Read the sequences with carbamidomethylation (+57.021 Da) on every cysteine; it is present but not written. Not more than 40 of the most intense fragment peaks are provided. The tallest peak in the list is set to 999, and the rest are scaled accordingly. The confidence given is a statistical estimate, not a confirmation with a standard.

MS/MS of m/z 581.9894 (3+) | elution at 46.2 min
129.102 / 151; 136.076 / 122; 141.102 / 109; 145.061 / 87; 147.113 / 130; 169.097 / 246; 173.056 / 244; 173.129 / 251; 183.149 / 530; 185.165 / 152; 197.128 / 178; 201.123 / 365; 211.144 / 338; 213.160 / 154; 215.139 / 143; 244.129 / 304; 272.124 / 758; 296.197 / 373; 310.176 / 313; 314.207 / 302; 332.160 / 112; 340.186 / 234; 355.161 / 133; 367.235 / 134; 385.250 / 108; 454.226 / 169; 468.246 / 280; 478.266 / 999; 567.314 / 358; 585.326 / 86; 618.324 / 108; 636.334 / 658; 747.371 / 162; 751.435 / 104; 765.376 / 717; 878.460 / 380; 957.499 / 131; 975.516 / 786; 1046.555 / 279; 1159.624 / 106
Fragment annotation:
  129.102 y(1)-H2O
  136.076 imm. Y
  141.102 int AP-CO
  145.061 a(2)
  147.113 y(1)
  169.097 int AP
  173.056 b(2)
  173.129 int TV-CO
  183.149 int PL-CO
  185.165 int VL-CO
  197.128 int LT-H2O
  201.123 int TV
  211.144 int PL
  213.160 int VL
  215.139 int LT
  244.129 a(3)
  272.124 b(3)
  296.197 int VLT-H2O
  310.176 y(2)
  314.207 int VLT
  332.160 int PAY
  340.186 int PLE
  468.246 b(5)-H2O
  478.266 y(4)
  567.314 b(6)-H2O
  585.326 b(6)
  618.324 y(6)-H2O
  636.334 y(6)
  747.371 y(7)-H2O
  751.435 b(8)-H2O
  765.376 y(7)
  878.460 y(8)
  957.499 y(9)-H2O
  975.516 y(9)
  1046.555 y(10)
Rank 1: DGVLTVIAPLEGTPAYK (confidence 99%)
Mods: none
Formula: C80H130N18O25
Calculated monoisotopic mass: 1742.9455 Da
Mass error: +0.5 ppm
Matched intensity: 94%
Cleavages seen: 11 of 16
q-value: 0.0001
Neutral mass: 1742.946 Da
Stretches of unproven order: D1-G2, L4-V6, G12-T13, P14-A15

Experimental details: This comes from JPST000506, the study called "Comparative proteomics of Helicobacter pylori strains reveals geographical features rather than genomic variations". Experimental condition: organism: Helicobacter pylori. enzyme=trypsin.